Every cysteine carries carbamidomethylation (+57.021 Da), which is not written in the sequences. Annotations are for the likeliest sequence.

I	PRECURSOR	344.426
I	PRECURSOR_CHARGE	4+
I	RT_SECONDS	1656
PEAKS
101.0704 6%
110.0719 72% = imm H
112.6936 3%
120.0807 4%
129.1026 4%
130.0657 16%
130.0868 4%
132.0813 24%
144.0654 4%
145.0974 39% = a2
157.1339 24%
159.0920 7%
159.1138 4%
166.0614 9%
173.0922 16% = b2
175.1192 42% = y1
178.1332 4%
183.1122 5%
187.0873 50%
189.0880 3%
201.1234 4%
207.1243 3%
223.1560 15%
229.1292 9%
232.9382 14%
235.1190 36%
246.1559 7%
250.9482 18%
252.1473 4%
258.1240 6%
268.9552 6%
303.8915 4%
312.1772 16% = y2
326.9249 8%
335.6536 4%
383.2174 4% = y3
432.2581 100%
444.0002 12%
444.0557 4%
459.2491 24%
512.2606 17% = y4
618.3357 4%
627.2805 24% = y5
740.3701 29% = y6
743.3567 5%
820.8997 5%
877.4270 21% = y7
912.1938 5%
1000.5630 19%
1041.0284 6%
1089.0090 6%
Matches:
#1 TALDPHLDEAHR | almost certain, 99%
Modifications: none
Theoretical neutral mass: 1373.6688 Da
Share of listed intensity explained: 36%
Backbone bonds with an ion: 8 of 11
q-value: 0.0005
Neutral mass: 1373.675 Da
Residues the ladder does not order: T1-A2, L3-P5

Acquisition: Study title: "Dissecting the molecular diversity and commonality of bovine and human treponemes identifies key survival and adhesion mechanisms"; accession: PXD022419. The sample: material: cell pellet. Proteins were cut into peptides with trypsin. The data come from Q Exactive.